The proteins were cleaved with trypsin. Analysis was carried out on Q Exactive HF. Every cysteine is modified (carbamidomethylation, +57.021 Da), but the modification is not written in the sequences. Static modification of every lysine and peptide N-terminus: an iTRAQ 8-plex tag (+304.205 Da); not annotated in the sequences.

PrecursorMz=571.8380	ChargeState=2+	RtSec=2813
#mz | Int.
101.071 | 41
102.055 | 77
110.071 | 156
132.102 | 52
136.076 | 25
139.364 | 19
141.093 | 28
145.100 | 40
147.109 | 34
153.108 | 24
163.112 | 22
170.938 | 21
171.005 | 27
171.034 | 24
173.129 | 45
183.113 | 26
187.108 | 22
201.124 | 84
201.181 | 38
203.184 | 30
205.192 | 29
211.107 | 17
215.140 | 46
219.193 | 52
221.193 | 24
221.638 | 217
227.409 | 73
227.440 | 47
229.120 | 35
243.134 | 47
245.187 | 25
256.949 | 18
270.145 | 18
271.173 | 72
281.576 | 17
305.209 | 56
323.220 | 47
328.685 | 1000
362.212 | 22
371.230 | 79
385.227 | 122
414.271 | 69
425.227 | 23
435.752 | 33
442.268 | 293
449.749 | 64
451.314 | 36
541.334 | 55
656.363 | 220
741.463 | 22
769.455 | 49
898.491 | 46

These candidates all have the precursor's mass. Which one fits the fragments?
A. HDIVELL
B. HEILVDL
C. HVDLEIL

C, that is, HVDLEIL. Compare the matched b and y ions: 7 for A, 2 for B and 9 for C.

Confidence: very strong
Ion assignments: 102.055 immonium E; 110.071 immonium H; 132.102 y1+; 245.187 y2+; 385.227 b4++; 414.271 a1+; 442.268 b1+; 449.749 b5++; 541.334 b2+; 656.363 b3+; 769.455 b4+; 898.491 b5+